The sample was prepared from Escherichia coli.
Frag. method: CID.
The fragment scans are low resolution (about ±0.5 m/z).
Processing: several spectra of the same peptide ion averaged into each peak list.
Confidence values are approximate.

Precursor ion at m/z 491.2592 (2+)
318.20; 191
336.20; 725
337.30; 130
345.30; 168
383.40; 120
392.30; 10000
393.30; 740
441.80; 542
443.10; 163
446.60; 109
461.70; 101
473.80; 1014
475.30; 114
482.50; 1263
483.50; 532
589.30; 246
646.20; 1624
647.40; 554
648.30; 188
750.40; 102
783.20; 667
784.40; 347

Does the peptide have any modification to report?
The answer is no.

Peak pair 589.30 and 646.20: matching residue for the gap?
Gap of 56.90 observed, consistent with residue mass 57.02 for glycine (G).

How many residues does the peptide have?
The peptide is 9 residues long.

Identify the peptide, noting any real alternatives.
#1 VVHGDELGR - 0.99

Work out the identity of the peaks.
y5 = 589.30; y6 +G = 646.20; y7 +H = 783.20; y7++ = 392.30; y8++ +V = 441.80; b3 +VVH = 336.20; b7 = 750.40; precursor-H2O++ = 482.50

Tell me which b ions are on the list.
b3 and b7.

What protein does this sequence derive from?
Bifunctional riboflavin kinase/FMN adenylyltransferase (ribF, P0AG40), residues 195 to 203.